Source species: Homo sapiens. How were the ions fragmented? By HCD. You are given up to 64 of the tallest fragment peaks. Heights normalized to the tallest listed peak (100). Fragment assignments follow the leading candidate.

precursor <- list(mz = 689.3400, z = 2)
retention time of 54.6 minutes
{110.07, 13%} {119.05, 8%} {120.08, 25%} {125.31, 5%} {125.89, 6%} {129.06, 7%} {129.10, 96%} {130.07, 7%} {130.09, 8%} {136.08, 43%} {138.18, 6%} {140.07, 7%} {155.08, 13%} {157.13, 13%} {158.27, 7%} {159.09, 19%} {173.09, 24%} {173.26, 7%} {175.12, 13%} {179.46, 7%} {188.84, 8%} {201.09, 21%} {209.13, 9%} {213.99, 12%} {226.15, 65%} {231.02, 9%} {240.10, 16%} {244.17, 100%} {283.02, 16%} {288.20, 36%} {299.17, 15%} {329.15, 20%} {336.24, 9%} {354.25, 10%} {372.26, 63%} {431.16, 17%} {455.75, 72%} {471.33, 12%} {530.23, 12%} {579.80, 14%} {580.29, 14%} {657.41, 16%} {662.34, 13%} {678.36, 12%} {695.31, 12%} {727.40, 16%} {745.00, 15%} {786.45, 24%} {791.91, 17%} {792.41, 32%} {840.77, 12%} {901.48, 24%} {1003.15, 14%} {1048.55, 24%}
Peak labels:
y2 +PK: 244.17
y3 +K: 372.26
y4 +V: 471.33
y5 +W: 657.41
y6 +E: 786.45
y7 +D: 901.48
y8 +F: 1048.55
b2 +AE: 201.09
b3 +Q: 329.15
y1-H2O: 129.10
y1-NH3: 130.09
y2-H2O: 226.15
y3-H2O: 354.25
y9-H2O^2+: 579.80
y9-NH3^2+: 580.29
a2: 173.09
internal DEW: 431.16
internal DEWV: 530.23
imm F: 120.08
imm W: 159.09
Shortlist: {"AEQFDEWVKPK as its M+1 isotope": 0.80, "AEQ(+0.98)FDEWVKPK": 0.10}
Deamidation and a 13C precursor both add about 1 Da.
Protein match: Fumarate hydratase, mitochondrial (FH, P07954) | Residues: 494-504 | Taxon: Homo sapiens | Measured neutral mass: 1376.665 Da (M+1 peak)